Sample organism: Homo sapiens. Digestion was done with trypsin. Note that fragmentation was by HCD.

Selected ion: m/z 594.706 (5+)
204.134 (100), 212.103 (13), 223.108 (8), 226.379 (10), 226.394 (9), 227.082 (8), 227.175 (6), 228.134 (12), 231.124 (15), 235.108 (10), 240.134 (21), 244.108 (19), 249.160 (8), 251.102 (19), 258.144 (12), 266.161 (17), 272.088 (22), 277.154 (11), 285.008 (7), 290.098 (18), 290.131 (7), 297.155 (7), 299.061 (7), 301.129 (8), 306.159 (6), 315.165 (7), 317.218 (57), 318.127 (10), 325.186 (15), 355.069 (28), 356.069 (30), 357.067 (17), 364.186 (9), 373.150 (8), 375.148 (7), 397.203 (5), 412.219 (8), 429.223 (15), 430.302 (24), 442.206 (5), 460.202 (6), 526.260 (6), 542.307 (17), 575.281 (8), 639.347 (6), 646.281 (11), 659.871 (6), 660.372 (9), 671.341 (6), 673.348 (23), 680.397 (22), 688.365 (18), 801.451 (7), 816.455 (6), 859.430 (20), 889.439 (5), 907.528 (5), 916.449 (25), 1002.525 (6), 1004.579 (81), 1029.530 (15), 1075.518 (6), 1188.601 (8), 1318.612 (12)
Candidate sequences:
#1 KHYLMWGLSSDFWGEKPNLSYIIGK | near certain, 99%
Modifications: none | Chemical formula: C141H205N33O36S | Monoisotopic mass: 2968.4946 Da | Intensity explained: 76% | Bond coverage: 15 of 24 | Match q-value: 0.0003 | Protein: Complement C3 (C3, P01024) | Position in protein: 1600-1624 | Taxon: Homo sapiens | Precursor neutral mass: 2968.494 Da | Residues whose order the peaks leave open: K1-H2, S9-D11, F12-W13, G14-K16, N18-L19, S20-Y21, G24-K25
Interpreted peaks: 204.134 [y2] | 212.103 [int(PN)] | 223.108 [int(SY-CO)] | 227.175 [int(II)] | 228.134 [int(NL)] | 240.134 [int(EK-H2O)] | 244.108 [int(WG)] | 249.160 [int(YL-CO)] | 251.102 [int(SY)] | 258.144 [int(EK)] | 266.161 [b2] | 272.088 [int(SSD-H2O)] | 277.154 [int(YL)] | 290.098 [int(SSD)] | 290.131 [int(MW-CO)] | 297.155 [int(GEK-H2O)] | 301.129 [int(HY)] | 315.165 [int(GEK)] | 317.218 [y3] | 318.127 [int(MW)] | 325.186 [int(PNL)] | 364.186 [int(LSY)] | 373.150 [int(WGE)] | 375.148 [int(MWG)] | 412.219 [int(GEKP)] | 429.223 [b3] | 430.302 [y4] | 542.307 [b4] | 575.281 [int(PNLSY)] | 659.871 [y12++] | 660.372 [y12++ 13C] | 673.348 [b5] | 680.397 [y6] | 688.365 [int(PNLSYI)] | 859.430 [b6] | 907.528 [y8] | 916.449 [b7] | 1004.579 [y9] | 1029.530 [b8] | 1318.612 [b11]